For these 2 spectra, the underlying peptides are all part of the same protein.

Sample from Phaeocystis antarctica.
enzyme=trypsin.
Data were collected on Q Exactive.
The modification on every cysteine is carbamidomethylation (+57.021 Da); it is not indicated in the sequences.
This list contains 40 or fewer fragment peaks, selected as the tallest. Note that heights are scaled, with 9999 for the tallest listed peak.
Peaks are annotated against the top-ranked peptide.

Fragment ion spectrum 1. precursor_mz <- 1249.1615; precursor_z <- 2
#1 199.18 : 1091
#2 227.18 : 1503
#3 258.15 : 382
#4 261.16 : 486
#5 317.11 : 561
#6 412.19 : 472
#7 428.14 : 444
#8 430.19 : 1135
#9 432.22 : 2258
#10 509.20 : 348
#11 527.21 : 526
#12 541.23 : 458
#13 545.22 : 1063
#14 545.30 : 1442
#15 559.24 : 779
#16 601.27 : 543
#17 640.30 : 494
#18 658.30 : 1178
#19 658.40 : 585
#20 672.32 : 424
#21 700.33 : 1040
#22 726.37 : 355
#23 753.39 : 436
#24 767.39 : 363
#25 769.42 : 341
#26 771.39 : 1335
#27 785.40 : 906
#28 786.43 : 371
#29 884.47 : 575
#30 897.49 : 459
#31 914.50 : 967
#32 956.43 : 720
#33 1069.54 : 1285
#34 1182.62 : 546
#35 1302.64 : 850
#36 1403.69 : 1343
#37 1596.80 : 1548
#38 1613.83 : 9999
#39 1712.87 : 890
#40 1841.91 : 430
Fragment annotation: y2 +NK at 261.16; y4 +GN at 432.22; y5 +L at 545.30; y6 +L at 658.40; y8 +QQ at 914.50; y11 +CEV at 1302.64; y12 +T at 1403.69; y14 +PI at 1613.83; b2 +LI at 227.18; b8 at 785.40; b9 +V at 884.47; y7-NH3 at 769.42; y8-NH3 at 897.49; y14-NH3 at 1596.80; b8-H2O at 767.39; a2 at 199.18; int. IGS at 258.15; int. GSGD at 317.11; int. PITCEV at 700.33
Proposed sequence: LIIGSGDEVPITCEVQQLLGNNK
Chance of being right: 0.99

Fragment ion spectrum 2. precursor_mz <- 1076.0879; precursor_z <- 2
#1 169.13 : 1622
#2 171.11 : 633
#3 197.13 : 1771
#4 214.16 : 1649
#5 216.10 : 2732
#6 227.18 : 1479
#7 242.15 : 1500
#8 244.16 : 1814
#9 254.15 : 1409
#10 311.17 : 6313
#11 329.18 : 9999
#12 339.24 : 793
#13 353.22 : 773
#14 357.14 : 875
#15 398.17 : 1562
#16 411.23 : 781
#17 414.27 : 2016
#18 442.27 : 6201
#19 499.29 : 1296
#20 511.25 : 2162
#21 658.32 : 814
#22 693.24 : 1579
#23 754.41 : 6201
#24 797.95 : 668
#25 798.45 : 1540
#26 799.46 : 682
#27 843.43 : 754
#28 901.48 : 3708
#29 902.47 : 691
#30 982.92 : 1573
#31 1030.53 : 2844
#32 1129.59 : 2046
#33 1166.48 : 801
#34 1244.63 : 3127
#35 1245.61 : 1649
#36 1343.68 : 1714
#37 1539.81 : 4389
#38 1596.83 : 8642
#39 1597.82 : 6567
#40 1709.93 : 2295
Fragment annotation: y2 +PK at 244.16; y7 at 754.41; y8 +F at 901.48; y9 +E at 1030.53; y10 +V at 1129.59; y11 +D at 1244.63; y12 +V at 1343.68; y14 +PV at 1539.81; y15 +G at 1596.83; y16 +I at 1709.93; b3 +ISQ at 329.18; b4 +I at 442.27; y3-H2O at 339.24; b3-H2O at 311.17; a4 at 414.27; int. PV-CO at 169.13; int. IG at 171.11; int. PV at 197.13; int. QI-CO at 214.16; int. SQ at 216.10; int. II at 227.18; int. QI at 242.15; int. GPV at 254.15; int. GPVV at 353.22; int. PNGE at 398.17; int. PVVD at 411.23; int. PNGEL at 511.25
Proposed sequence: ISQIIGPVVDVEFPNGELPK
Chance of being right: 0.98

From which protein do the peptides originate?
ATP synthase subunit beta (atpB, G9FI98).

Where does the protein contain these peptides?
ISQIIGPVVDVEFPNGELPK (11-30), LIIGSGDEVPITCEVQQLLGNNK (35-57).

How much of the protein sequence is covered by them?
The covered part amounts to 43 of 475 residues (9%).